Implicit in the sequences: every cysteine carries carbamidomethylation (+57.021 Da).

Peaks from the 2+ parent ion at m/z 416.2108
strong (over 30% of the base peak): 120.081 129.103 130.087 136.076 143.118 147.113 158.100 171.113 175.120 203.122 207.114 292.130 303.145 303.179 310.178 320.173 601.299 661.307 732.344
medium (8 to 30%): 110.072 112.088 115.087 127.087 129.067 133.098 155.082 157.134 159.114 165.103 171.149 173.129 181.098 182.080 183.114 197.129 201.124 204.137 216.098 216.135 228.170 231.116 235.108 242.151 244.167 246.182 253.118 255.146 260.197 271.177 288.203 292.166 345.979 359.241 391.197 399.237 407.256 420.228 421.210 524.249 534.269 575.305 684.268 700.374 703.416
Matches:
1. VAGWDQR (prob. 0.90)
Modifications: none
Formula: C36H54N12O11
Monoisotopic mass: 830.4035 Da
Error: +4.3 ppm
Intensity explained: 18%
Cleavages seen: 4 of 6
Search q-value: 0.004
Termini: one end was not made by the enzyme
Order not fixed by the main ion series: G3-D5
Annotation: 112.09 = R-NH3 immonium | 143.12 = a2 | 171.11 = b2 | 175.12 = y1 | 303.18 = y2 | 661.31 = y5 | 732.34 = y6

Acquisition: The sample analysed here came from Homo sapiens. Peptides were generated by digestion with trypsin. These are HCD spectra acquired on Q Exactive.